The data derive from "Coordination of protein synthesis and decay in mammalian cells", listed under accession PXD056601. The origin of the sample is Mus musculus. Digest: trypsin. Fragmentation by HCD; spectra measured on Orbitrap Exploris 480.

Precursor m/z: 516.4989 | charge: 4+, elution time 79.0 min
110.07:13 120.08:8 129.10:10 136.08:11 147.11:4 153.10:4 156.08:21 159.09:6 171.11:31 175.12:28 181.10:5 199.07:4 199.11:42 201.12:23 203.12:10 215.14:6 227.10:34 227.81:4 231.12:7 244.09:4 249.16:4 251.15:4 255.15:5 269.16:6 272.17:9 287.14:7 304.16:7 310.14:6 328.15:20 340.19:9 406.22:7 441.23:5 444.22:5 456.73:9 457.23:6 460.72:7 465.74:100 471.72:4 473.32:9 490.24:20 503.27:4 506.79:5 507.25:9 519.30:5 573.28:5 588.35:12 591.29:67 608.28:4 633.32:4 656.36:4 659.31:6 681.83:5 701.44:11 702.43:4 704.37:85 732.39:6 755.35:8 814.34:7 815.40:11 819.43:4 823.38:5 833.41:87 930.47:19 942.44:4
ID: MVVNEGADGGQSVYHIHLH - high, 90%
Mods: none | Explained intensity: 13% | Backbone bonds with an ion: 11 of 18 | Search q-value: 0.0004
What each peak is: {"y1": 156.08, "y2": 269.16, "y3": 406.22, "y3 3+": 136.08, "y4": 519.30, "y5": 656.36, "y6": 819.43, "y8 2+": 503.27, "y12 2+": 681.83, "b2": 231.12, "b4": 444.22, "b5": 573.28, "y2-H2O": 251.15, "a2": 203.12, "imm(H)": 110.07}